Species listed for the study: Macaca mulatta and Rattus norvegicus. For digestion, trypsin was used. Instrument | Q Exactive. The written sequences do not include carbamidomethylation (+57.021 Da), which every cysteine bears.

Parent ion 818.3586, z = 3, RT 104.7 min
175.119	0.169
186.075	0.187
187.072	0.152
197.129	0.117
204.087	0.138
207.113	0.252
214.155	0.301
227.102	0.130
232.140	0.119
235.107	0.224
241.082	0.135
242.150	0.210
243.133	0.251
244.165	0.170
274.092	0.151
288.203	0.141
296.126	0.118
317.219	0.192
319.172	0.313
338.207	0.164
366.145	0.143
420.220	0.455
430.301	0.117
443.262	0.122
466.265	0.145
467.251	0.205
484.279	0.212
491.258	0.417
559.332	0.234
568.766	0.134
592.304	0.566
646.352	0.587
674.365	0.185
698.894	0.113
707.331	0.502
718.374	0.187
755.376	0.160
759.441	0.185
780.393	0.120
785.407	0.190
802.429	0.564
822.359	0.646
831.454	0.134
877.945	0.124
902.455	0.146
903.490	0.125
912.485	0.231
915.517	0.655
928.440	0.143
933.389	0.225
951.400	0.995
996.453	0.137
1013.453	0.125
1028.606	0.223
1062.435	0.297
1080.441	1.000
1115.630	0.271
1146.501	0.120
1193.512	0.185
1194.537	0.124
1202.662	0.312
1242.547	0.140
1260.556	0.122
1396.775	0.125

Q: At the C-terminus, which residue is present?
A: Arginine [R].

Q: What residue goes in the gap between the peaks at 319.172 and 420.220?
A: Measured gap 101.048 versus residue mass 101.048: a match to threonine (T).

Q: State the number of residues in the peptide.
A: Peptide length = 22 residues.

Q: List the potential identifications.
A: QILEMSAEEDNLEEDDTATSGR
Probability correct: 99%

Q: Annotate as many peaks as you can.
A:
175.119	y1
214.155	a2
232.140	y2
242.150	b2
243.133	int. LE
319.172	y3
338.207	b3-NH3
420.220	y4
466.265	b4-H2O
467.251	b4-NH3
484.279	b4
491.258	y5
592.304	y6
707.331	y7
755.376	b7-H2O
822.359	y8
933.389	y9-H2O
951.400	y9
1013.453	b9-H2O
1062.435	y10-H2O
1080.441	y10
1146.501	b10

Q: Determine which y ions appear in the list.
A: y1, y2, y3, y4, y5, y6, y7, y8, y9 and y10.

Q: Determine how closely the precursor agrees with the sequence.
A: Referenced to the computed m/z of 818.3589, the error is -0.3 ppm.

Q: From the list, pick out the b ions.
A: b2, b4 and b10.